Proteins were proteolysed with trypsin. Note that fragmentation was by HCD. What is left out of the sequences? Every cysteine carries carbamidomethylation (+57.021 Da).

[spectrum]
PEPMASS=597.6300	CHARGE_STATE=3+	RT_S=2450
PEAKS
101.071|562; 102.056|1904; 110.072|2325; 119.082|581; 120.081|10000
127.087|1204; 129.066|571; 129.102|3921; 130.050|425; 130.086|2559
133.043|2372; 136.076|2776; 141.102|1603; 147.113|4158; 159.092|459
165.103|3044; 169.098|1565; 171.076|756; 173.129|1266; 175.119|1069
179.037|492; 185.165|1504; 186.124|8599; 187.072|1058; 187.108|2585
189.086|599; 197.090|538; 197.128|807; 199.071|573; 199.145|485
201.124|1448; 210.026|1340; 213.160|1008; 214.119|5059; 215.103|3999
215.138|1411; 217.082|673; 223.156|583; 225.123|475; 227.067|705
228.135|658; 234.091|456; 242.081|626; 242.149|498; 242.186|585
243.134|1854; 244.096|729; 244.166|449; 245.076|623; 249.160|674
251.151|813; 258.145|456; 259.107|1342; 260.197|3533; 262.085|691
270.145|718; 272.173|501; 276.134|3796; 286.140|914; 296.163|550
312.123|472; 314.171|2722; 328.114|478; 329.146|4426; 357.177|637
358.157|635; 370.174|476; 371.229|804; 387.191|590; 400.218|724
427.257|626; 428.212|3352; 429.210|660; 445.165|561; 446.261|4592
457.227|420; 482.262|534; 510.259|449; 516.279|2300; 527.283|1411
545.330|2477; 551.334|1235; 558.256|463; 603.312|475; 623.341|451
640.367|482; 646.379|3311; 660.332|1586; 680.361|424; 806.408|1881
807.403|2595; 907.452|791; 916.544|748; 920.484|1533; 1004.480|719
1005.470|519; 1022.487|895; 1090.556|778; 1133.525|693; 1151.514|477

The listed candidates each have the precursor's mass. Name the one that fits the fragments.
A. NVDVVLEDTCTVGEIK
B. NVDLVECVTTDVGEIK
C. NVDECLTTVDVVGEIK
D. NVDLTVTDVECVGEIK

Result: A, NVDVVLEDTCTVGEIK.

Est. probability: 90%
Fragment assignments:
102.056: imm. E
129.102: y(1)-H2O
130.086: y(1)-NH3
133.043: imm. C(cam)
147.113: y(1)
186.124: a(2)
197.090: b(2)-NH3
214.119: b(2)
242.186: y(2)-H2O
258.145: internal TVG
260.197: y(2)
286.140: internal VGE
312.123: b(3)-NH3
314.171: internal VDV
329.146: b(3)
371.229: y(3)-H2O
387.191: internal TVGE
400.218: a(4)
427.257: internal DVVL
428.212: b(4)
446.261: y(4)
457.227: internal VLED
510.259: b(5)-NH3
527.283: b(5)
545.330: y(5)
623.341: b(6)-NH3
640.367: b(6)
646.379: y(6)
806.408: y(7)
907.452: y(8)
1004.480: y(9)-H2O
1022.487: y(9)
1133.525: y(10)-H2O